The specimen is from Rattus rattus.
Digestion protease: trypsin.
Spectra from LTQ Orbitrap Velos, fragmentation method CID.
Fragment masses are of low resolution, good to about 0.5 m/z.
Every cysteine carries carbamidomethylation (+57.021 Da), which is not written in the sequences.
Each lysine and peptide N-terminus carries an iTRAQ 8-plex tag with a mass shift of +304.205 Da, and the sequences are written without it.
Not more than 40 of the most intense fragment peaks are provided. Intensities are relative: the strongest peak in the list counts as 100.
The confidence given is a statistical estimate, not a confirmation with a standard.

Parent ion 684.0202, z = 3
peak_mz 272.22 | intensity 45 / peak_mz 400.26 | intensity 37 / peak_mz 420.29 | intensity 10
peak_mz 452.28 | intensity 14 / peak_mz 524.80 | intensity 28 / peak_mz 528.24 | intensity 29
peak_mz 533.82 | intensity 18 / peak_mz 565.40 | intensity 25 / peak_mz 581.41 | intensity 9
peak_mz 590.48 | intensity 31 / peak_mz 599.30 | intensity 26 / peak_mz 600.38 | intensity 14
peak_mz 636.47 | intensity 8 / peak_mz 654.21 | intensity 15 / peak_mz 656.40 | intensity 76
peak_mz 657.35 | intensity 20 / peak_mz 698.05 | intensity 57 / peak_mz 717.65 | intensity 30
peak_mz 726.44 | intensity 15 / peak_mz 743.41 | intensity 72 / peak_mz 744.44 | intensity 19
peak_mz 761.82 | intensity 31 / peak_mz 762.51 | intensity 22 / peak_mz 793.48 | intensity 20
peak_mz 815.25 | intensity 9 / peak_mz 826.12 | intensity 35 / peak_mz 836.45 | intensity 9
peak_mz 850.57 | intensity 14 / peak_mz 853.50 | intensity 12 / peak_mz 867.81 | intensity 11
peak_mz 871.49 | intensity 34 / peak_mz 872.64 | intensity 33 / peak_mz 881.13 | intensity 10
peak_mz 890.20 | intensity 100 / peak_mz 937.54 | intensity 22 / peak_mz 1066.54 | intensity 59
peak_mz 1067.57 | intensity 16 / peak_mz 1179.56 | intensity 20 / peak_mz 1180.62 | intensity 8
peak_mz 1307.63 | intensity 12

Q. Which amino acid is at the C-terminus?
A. R (arginine).

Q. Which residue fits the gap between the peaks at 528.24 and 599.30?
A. Taking the difference yields 71.06, in agreement with alanine (A), residue mass 71.04.

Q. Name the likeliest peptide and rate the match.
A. M[+15.9949]LVEGSELQSGAQQPR
Confidence: confident, 99%

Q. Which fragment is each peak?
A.
- y(2), 272.22
- y(3), 400.26
- y(4), 528.24
- y(5), 599.30
- y(6), 656.40
- y(7), 743.41
- y(8), 871.49
- b(1), 452.28
- b(2), 565.40
- b(4), 793.48
- b(5), 850.57
- b(6), 937.54
- b(7), 1066.54
- b(7)++, 533.82
- b(8), 1179.56
- b(8)++, 590.48
- b(9), 1307.63
- b(9)++, 654.21
- b(10)++, 698.05
- b(12)++, 761.82
- b(13)++, 826.12
- b(14)++, 890.20
- y(8)-H2O, 853.50
- b(11)-H2O++, 717.65
- b(14)-H2O++, 881.13
- a(3), 636.47
- b(8)-H2O++ or y(5)-H2O, 581.41
- b(11)++ or y(7)-NH3, 726.44
- y(6) iso1, 657.35
- y(7) iso1, 744.44
- b(7) iso1, 1067.57
- b(8) iso1, 1180.62

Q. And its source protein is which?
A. Thymidylate synthase (Tyms, P45352, Rattus norvegicus), residues 1 to 16.

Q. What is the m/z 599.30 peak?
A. The m/z 599.30 peak is y(5), meaning the last 5 residues (AQQPR), charge 1+.

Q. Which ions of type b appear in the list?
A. b1, b2, b4, b5, b6, b7, b8, b9, b10, b12, b13 and b14.

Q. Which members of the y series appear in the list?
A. y2, y3, y4, y5, y6, y7 and y8.